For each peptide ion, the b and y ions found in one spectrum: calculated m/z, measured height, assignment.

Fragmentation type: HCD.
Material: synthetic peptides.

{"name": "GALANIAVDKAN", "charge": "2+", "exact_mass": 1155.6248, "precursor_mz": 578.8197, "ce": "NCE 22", "mz": [129.066, 133.061, 204.098, 242.150, 313.187, 332.193, 422.730, 427.230, 447.220, 458.248, 477.274, 512.793, 514.790, 540.314, 546.288, 550.309, 611.351, 617.325, 710.420, 730.409, 825.446, 844.452, 915.489, 953.541, 1024.579, 1028.573], "intensity": [7, 187, 66, 173, 170, 56, 9, 96, 188, 33, 39, 78, 108, 282, 281, 6, 71, 999, 90, 219, 34, 348, 171, 62, 247, 18], "ion": ["b(2)", "y(1)", "y(2)", "b(3)", "b(4)", "y(3)", "y(8)++", "b(5)", "y(4)", "y(9)++", "b(10)++", "b(11)++", "y(10)++", "b(6)", "y(5)", "y(11)++", "b(7)", "y(6)", "b(8)", "y(7)", "b(9)", "y(8)", "y(9)", "b(10)", "b(11)", "y(10)"]}

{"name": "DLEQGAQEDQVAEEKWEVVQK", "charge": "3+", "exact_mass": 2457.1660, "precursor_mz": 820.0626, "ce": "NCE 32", "mz": [138.089, 147.113, 229.118, 275.171, 358.161, 374.240, 458.766, 473.308, 486.219, 523.287, 543.241, 587.809, 602.351, 614.278, 623.327, 672.862, 736.891, 742.337, 788.430, 794.404, 858.926, 871.379, 916.525, 922.955, 958.473, 986.984, 1045.568, 1051.013, 1115.535, 1174.610, 1245.647, 1344.716, 1472.774, 1587.801, 1716.844], "intensity": [11, 152, 999, 321, 317, 341, 26, 200, 53, 24, 108, 26, 163, 40, 131, 70, 105, 23, 235, 158, 234, 15, 132, 160, 128, 434, 126, 70, 68, 148, 361, 104, 42, 52, 32], "ion": ["y(2)++", "y(1)", "b(2)", "y(2)", "b(3)", "y(3)", "y(7)++", "y(4)", "b(4)", "y(8)++", "b(5)", "y(9)++", "y(5)", "b(6)", "y(10)++", "y(11)++", "y(12)++", "b(7)", "y(6)", "y(13)++", "y(14)++", "b(8)", "y(7)", "y(15)++", "y(16)++", "y(17)++", "y(8)", "y(18)++", "y(19)++", "y(9)", "y(10)", "y(11)", "y(12)", "y(13)", "y(14)"]}

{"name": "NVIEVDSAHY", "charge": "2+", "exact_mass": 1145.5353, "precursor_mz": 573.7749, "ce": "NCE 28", "mz": [182.081, 214.119, 319.140, 327.203, 346.156, 390.177, 456.245, 467.219, 477.209, 483.238, 516.753, 555.314, 592.236, 691.305, 820.347, 933.431, 1032.500], "intensity": [21, 604, 218, 171, 2, 36, 52, 60, 87, 3, 4, 7, 148, 279, 562, 999, 9], "ion": ["y(1)", "b(2)", "y(2)", "b(3)", "y(6)++", "y(3)", "b(4)", "y(8)++", "y(4)", "b(9)++", "y(9)++", "b(5)", "y(5)", "y(6)", "y(7)", "y(8)", "y(9)"]}

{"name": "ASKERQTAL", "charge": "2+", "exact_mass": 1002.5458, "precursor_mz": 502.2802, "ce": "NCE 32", "mz": [132.102, 159.076, 203.139, 401.214, 423.246, 436.733, 466.762, 588.346, 700.374, 717.389, 801.421, 845.484], "intensity": [999, 192, 265, 386, 537, 414, 338, 225, 194, 922, 720, 408], "ion": ["y(1)", "b(2)", "y(2)", "b(7)++", "y(7)++", "b(8)++", "y(8)++", "y(5)", "b(6)", "y(6)", "b(7)", "y(7)"]}

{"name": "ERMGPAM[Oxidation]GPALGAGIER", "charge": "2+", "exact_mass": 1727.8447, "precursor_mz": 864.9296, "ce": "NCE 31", "mz": [175.119, 286.151, 304.162, 417.191, 474.213, 474.267, 544.282, 545.304, 602.326, 628.327, 642.303, 656.838, 715.410, 722.358, 800.408, 883.500, 940.521, 1014.450, 1087.556, 1127.534, 1255.592, 1312.668, 1443.708], "intensity": [999, 249, 76, 80, 41, 75, 43, 62, 219, 89, 68, 78, 93, 67, 367, 213, 331, 46, 47, 30, 65, 84, 39], "ion": ["y(1)", "b(2)", "y(2)", "b(3)", "b(4)", "y(4)", "y(11)++", "y(5)", "y(6)", "y(13)++", "b(6)", "y(14)++", "y(7)", "y(15)++", "y(16)++", "y(9)", "y(10)", "b(10)", "y(11)", "b(11)", "b(13)", "y(14)", "y(15)"]}